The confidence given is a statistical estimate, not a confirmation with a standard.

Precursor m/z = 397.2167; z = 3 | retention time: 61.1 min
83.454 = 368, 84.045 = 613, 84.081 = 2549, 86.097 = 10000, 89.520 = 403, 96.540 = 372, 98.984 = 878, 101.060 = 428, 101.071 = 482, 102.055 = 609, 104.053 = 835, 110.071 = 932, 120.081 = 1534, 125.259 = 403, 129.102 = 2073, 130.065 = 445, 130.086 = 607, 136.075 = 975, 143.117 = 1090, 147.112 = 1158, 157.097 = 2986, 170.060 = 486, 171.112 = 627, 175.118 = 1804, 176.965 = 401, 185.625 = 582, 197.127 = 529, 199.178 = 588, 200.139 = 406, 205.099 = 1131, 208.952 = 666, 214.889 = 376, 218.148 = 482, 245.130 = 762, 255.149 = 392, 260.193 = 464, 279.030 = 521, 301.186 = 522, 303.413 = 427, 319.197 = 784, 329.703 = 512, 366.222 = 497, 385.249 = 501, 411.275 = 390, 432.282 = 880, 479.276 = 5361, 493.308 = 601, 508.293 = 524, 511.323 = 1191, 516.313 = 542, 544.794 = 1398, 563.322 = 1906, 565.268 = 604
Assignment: TMGLEVIRDR (prob. 0.90)
Mods: none; Chemical formula: C49H88N16O16S; Precursor mass error: -0.2 ppm; Bonds covered: 4 of 9; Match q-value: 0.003; Protein's organism: Bacillus atrophaeus; Measured neutral mass: 1188.628 Da; Order not fixed by the main ion series: G3-E5, V6-D9
Fragment ions:
* 86.10 = imm L/I
* 479.28 = y8 2+
* 175.12 = y1
* 544.79 = y9 2+
* 205.10 = a2
* 104.05 = imm M
* 84.05 = imm E-H2O
* 102.06 = imm E
* 329.70 = y5 2+

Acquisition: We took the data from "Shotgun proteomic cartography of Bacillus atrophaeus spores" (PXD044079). Organism of origin: Bacillus atrophaeus ATCC 9372. Recorded for this sample: strain: ATCC 9372; material: spores; extract: SDS-PAGE single band, trypsin digest. The enzyme used for digestion was trypsin. Instrument: Q Exactive HF.